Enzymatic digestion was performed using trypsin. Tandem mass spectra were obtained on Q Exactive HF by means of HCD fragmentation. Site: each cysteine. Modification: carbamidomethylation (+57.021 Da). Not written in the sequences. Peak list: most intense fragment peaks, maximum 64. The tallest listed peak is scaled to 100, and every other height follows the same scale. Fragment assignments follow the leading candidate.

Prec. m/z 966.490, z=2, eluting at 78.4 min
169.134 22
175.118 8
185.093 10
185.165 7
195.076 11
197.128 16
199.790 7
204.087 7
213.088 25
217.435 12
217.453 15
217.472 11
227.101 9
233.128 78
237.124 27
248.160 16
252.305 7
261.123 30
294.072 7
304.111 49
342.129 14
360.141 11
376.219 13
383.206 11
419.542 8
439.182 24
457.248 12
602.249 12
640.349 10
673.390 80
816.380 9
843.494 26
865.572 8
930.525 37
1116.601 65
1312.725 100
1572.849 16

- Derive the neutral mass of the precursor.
  1930.965 Da, calculated as (m/z − 1.00728) × 2.

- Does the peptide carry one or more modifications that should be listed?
  No.

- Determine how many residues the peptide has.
  Number of residues: 17.

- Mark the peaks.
  248.160 → y2
376.219 → y3
673.390 → y6
843.494 → y8
930.525 → y9
1116.601 → y10
1312.725 → y12
1572.849 → y14
360.141 → b3
816.380 → b7
457.248 → y9-NH3++
213.088 → b2-H2O
342.129 → b3-H2O
439.182 → b4-H2O
602.249 → b5-H2O
169.134 → PV-CO internal
185.093 → PS internal
197.128 → PV internal
227.101 → EP internal
233.128 → PY-CO internal
261.123 → PY internal
383.206 → PVW internal
640.349 → PVWSGL internal

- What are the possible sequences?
  * ETEPYPVWSGLPSLQTK (prob. 99%)

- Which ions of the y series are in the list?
  y2, y3, y6, y8, y9, y10, y12 and y14.